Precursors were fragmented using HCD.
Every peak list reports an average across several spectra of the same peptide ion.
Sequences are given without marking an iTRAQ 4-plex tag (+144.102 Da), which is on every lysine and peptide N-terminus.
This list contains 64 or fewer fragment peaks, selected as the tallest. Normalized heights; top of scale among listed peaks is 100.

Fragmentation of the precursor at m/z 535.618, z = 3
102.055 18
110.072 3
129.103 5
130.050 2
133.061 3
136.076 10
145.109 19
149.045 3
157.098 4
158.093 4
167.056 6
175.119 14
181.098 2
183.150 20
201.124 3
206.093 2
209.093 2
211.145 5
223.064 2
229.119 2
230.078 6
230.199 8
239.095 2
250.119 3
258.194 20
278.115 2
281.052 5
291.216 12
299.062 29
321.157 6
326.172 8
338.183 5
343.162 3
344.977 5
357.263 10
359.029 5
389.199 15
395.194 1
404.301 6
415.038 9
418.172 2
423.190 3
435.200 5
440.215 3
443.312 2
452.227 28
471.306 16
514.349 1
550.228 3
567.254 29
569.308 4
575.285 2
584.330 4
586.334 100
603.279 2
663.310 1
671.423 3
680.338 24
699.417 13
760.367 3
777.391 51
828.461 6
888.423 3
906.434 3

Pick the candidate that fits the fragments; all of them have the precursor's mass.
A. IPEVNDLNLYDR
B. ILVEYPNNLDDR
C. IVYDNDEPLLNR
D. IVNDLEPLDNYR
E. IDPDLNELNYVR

Answer: D

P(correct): 0.99
Peak annotations: 175.119 y1, 338.183 y2, 452.227 y3, 567.254 y4, 680.338 y5, 777.391 y6, 389.199 y6^2+, 906.434 y7, 258.194 b1, 357.263 b2, 471.306 b3, 586.334 b4, 699.417 b5, 828.461 b6, 158.093 y1-17, 321.157 y2-17, 435.200 y3-17, 550.228 y4-17, 663.310 y5-17, 760.367 y6-17, 888.423 y7-18, 569.308 b4-17, 230.199 a1, 443.312 a3, 671.423 a5, 183.150 int. PL-28, 201.124 int. DL-28, 211.145 int. PL, 229.119 int. DL, 230.078 int. ND, 250.119 int. NY-28, 278.115 int. NY, 326.172 int. PLD, 343.162 int. NDL, 440.215 int. PLDN, 603.279 int. PLDNY, 102.055 imm. E, 136.076 imm. Y, 145.109 cleaved tag